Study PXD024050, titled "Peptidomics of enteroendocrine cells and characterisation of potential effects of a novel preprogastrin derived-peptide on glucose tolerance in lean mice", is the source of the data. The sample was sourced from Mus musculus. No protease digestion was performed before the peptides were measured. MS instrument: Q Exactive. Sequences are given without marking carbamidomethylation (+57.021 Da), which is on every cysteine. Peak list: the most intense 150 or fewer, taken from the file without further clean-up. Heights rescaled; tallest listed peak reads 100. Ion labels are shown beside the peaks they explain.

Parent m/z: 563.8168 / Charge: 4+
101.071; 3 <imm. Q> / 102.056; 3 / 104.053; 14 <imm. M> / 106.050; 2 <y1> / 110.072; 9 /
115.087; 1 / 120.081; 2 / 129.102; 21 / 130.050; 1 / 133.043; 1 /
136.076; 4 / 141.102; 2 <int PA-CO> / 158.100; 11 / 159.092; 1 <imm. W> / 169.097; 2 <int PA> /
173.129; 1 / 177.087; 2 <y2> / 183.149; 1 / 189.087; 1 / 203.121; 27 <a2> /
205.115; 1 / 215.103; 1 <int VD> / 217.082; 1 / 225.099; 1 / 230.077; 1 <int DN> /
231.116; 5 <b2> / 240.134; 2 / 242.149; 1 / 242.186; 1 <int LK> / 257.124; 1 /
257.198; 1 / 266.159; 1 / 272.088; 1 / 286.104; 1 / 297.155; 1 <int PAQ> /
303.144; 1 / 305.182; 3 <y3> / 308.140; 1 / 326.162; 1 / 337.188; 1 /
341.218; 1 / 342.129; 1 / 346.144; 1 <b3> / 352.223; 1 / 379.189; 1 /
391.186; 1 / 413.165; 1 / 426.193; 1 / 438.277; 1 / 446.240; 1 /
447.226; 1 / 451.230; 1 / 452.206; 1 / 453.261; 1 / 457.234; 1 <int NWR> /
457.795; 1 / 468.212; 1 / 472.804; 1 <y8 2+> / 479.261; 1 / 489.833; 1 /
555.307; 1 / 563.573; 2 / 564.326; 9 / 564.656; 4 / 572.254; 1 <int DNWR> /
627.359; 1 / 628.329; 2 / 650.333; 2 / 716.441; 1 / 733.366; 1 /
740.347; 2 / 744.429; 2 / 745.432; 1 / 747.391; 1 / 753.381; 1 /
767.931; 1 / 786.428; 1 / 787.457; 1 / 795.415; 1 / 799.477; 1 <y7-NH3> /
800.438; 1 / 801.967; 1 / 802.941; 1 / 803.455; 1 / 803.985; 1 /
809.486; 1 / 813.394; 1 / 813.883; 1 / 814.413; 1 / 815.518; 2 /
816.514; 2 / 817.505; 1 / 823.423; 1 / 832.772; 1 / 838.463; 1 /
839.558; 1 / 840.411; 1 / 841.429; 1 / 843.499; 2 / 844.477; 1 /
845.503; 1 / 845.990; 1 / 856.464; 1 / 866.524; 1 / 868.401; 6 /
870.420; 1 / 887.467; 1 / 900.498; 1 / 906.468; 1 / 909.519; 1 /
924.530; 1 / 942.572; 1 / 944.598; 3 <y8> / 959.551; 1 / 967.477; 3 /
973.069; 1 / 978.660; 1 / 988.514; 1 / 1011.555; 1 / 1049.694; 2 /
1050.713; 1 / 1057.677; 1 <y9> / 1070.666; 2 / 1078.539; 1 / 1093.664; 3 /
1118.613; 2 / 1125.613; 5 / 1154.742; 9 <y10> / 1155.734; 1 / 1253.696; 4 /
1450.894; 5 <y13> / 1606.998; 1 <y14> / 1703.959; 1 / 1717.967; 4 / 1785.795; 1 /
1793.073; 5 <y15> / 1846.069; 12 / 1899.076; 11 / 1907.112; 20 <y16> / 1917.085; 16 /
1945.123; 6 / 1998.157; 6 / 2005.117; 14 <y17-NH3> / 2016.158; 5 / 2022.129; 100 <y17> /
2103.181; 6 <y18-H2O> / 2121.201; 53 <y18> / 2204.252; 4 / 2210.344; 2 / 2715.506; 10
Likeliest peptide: MVDNWRPAQPLKNRKIKAS, almost certain
Modified residues: none
Intensity explained: 55%
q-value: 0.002
Protein match: Carbonic anhydrase 2 (Ca2, P00920)
Protein positions: 240-258
Neutral mass: 2251.238 Da